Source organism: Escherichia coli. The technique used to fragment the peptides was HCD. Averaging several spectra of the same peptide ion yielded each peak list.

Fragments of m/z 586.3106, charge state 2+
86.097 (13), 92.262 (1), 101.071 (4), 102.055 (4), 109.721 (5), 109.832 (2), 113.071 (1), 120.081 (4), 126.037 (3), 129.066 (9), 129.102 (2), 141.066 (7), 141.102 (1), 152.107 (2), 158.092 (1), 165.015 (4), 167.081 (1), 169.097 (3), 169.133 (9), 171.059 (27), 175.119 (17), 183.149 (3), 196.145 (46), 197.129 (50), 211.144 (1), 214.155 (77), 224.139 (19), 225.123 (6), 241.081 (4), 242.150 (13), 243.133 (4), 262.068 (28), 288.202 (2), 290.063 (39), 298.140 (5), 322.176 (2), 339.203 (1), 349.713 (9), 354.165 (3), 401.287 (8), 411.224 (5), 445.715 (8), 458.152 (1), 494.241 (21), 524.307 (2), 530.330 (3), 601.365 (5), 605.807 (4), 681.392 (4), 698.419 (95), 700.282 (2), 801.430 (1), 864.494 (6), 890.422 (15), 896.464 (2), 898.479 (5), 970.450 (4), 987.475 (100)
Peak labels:
175.119 y1+
288.202 y2+
401.287 y3+
530.330 y4+
601.365 y5+
698.419 y6+
349.713 y6++
242.150 b2+
339.203 b3+
158.092 y1-NH3+
681.392 y6-NH3+
224.139 b2-H2O+
225.123 b2-NH3+
322.176 b3-NH3+
101.071 a1+
214.155 a2+
298.140 int(PAE)
411.224 int(PAEL)
524.307 int(PAELL)
86.097 immonium L/I
102.055 immonium E
Plausible peptides: {"QLPC(+31.99)PAELLR": "99%"}
Mods: dioxidation on C4; Formula: C50H86N14O16S; Theoretical neutral mass: 1170.6067 Da; Share of listed intensity explained: 41%; From protein: Tryptophanase (tnaA, P0A853); Location: 410-419